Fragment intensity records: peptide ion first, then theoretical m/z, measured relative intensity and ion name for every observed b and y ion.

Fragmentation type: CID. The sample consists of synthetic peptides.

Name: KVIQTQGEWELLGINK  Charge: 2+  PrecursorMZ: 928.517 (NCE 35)
1727.933[10] "y_15"
1628.864[30] "y_14"
1595.879[50] "b_14"
1515.780[50] "y_13"
1482.795[20] "b_13"
1425.774[90] "b_12"
1387.722[90] "y_12"
1312.690[40] "b_11"
1286.674[40] "y_11"
1199.605[40] "b_10"
1158.615[100] "y_10"
1101.594[20] "y_9"
1070.563[20] "b_9"
972.551[50] "y_8"
884.484[50] "b_8"
864.470[40] "y_15²⁺"
855.465[20] "b_15²⁺"
814.936[10] "y_14²⁺"
798.443[10] "b_14²⁺"
786.472[30] "y_7"
741.901[20] "b_13²⁺"
698.420[20] "b_6"
657.429[60] "y_6"
643.841[20] "y_11²⁺"
600.306[40] "b_10²⁺"
544.345[30] "y_5"
535.785[10] "b_9²⁺"
431.261[70] "y_4"
341.255[20] "b_3"

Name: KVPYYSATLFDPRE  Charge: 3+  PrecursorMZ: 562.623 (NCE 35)
1023.551[6] "b_9"
910.467[11] "b_8"
877.441[10] "y_7"
809.419[6] "b_7"
779.383[2] "y_13²⁺"
776.394[10] "y_6"
769.904[24] "b_13²⁺"
738.382[4] "b_6"
729.849[4] "y_12²⁺"
691.853[7] "b_12²⁺"
681.322[2] "y_11²⁺"
663.310[100] "y_5"
651.350[3] "b_5"
643.327[21] "b_11²⁺"
599.791[1] "y_10²⁺"
585.813[48] "b_10²⁺"
518.259[5] "y_9²⁺"
516.241[32] "y_4"
512.279[80] "b_9²⁺"
488.287[6] "b_4"
474.743[3] "y_8²⁺"
455.737[23] "b_8²⁺"
439.224[8] "y_7²⁺"
405.213[3] "b_7²⁺"
401.214[50] "y_3"
388.701[7] "y_6²⁺"
332.158[10] "y_5²⁺"
304.162[1] "y_2"
258.624[1] "y_4²⁺"
244.647[3] "b_4²⁺"
228.171[3] "b_2"

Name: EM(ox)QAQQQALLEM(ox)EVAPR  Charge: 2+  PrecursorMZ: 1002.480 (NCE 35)
1829.841[2] "b_16"
1732.788[69] "b_15"
1727.875[3] "y_15"
1661.751[58] "b_14"
1599.816[11] "y_14"
1562.682[7] "b_13"
1528.779[20] "y_13"
1433.640[9] "b_12"
1400.720[33] "y_12"
1286.604[21] "b_11"
1272.662[41] "y_11"
1157.562[40] "b_10"
1144.603[51] "y_10"
1073.566[59] "y_9"
1044.478[24] "b_9"
960.482[100] "y_8"
937.959[1] "y_16²⁺"
931.394[16] "b_8"
864.441[9] "y_15²⁺"
860.357[14] "b_7"
847.398[90] "y_7"
800.412[2] "y_14²⁺"
764.893[2] "y_13²⁺"
732.298[7] "b_6"
718.355[39] "y_6"
604.240[5] "b_5"
572.805[2] "y_10²⁺"
571.320[16] "y_5"
476.181[3] "b_4"
442.277[10] "y_4"
405.144[3] "b_3"
343.209[44] "y_3"

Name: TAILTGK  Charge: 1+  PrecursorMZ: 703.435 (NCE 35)
602.387[6] "y_6"
557.329[24] "b_6"
531.350[58] "y_5"
500.308[31] "b_5"
418.266[92] "y_4"
399.260[21] "b_4"
305.182[100] "y_3"
286.176[35] "b_3"
204.134[5] "y_2"

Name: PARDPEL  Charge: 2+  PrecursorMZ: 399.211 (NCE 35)
700.362[8] "y_6"
666.321[37] "b_6"
629.325[7] "y_5"
537.278[3] "b_5"
473.224[2] "y_4"
440.225[71] "b_4"
358.197[46] "y_3"
333.664[100] "b_6²⁺"
325.198[4] "b_3"
269.143[3] "b_5²⁺"
169.097[2] "b_2"
132.102[9] "y_1"

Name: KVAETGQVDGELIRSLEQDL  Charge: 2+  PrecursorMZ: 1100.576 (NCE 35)
1972.982[3] "y_18"
1901.945[3] "y_17"
1825.965[2] "b_17"
1772.902[10] "y_16"
1696.923[3] "b_16"
1671.855[10] "y_15"
1614.833[2] "y_14"
1583.839[1] "b_15"
1496.807[6] "b_14"
1486.775[12] "y_13"
1387.706[23] "y_12"
1340.706[12] "b_13"
1272.679[75] "y_11"
1227.622[5] "b_12"
1215.658[3] "y_10"
1114.537[5] "b_11"
1086.615[11] "y_9"
1036.529[22] "y_19²⁺"
1035.029[100] "b_19²⁺"
986.995[6] "y_18²⁺"
985.495[2] "b_10"
977.516[24] "b_18²⁺"
973.531[11] "y_8"
951.476[2] "y_17²⁺"
928.473[60] "b_9"
913.486[26] "b_17²⁺"
886.955[2] "y_16²⁺"
860.447[26] "y_7"
848.965[8] "b_16²⁺"
813.446[11] "b_8"
792.423[1] "b_15²⁺"
748.907[2] "b_14²⁺"
743.891[1] "y_13²⁺"
714.378[5] "b_7"
704.346[1] "y_6"
614.314[1] "b_12²⁺"
586.320[4] "b_6"
529.298[3] "b_5"
428.250[2] "b_4"

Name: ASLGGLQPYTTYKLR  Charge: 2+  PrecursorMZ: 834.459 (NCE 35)
1493.800[2] "b_14"
1396.758[3] "y_12"
1339.737[2] "y_11"
1282.715[2] "y_10"
1169.631[25] "y_9"
1041.573[100] "y_8"
944.520[3] "y_7"
887.462[1] "b_9"
798.941[2] "y_14²⁺"
781.457[7] "y_6"
755.425[12] "y_13²⁺"
747.404[2] "b_14²⁺"
698.883[12] "y_12²⁺"
690.862[1] "b_13²⁺"
680.409[4] "y_5"
670.372[5] "y_11²⁺"
641.861[2] "y_10²⁺"
627.346[7] "b_7"
579.361[3] "y_4"
521.290[4] "y_8²⁺"
499.287[3] "b_6"
416.298[2] "y_3"
386.203[1] "b_5"
288.203[1] "y_2"